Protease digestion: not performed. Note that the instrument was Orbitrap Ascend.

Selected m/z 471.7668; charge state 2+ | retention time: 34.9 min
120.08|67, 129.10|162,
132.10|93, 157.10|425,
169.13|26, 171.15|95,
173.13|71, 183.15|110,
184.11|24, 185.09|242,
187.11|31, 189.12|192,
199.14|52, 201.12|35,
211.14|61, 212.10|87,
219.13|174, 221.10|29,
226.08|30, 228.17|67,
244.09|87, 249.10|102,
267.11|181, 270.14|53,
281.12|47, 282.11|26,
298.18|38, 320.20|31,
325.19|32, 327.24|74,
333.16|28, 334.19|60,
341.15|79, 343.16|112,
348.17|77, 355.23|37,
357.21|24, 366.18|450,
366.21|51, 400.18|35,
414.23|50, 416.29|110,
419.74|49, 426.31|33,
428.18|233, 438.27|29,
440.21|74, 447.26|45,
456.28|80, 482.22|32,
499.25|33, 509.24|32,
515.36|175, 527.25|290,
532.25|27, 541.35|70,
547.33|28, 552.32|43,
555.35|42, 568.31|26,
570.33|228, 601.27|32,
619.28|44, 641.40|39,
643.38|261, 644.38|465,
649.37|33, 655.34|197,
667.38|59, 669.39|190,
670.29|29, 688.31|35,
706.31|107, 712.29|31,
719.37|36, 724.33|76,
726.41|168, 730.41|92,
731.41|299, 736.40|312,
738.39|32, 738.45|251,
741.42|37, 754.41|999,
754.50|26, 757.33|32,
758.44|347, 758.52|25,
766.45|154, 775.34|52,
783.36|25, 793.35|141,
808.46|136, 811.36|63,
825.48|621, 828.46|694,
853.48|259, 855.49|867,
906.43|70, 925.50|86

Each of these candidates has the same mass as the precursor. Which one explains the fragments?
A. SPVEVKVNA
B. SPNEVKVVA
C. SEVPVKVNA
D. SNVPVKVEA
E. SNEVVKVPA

Selected: B, SPNEVKVVA. Matched b and y ion counts: 4 for A, 11 for B, 2 for C, 2 for D and 3 for E.

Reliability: 99%
Annotation: 189.12 [y2], 416.29 [y4], 515.36 [y5], 758.44 [y7], 855.49 [y8], 185.09 [b2], 428.18 [b4], 527.25 [b5], 655.34 [b6], 754.41 [b7], 853.48 [b8], 741.42 [y7-NH3], 419.74 [y8-NH3^2+], 281.12 [b3-H2O], 282.11 [b3-NH3], 509.24 [b5-H2O], 736.40 [b7-H2O], 157.10 [a2], 400.18 [a4], 499.25 [a5], 726.41 [a7], 825.48 [a8], 327.24 [internal-VKV], 341.15 [internal-PNE], 343.16 [internal-NEV], 426.31 [internal-VKVV], 440.21 [internal-PNEV], 456.28 [internal-EVKV], 568.31 [internal-PNEVK], 667.38 [internal-PNEVKV]
Further peaks fit a co-eluting peptide: LPSPVTAQK (2+, m/z 470.78): 211.14 [b2], 298.18 [b3], 447.26 [y4], 643.38 [y6], 730.41 [y7]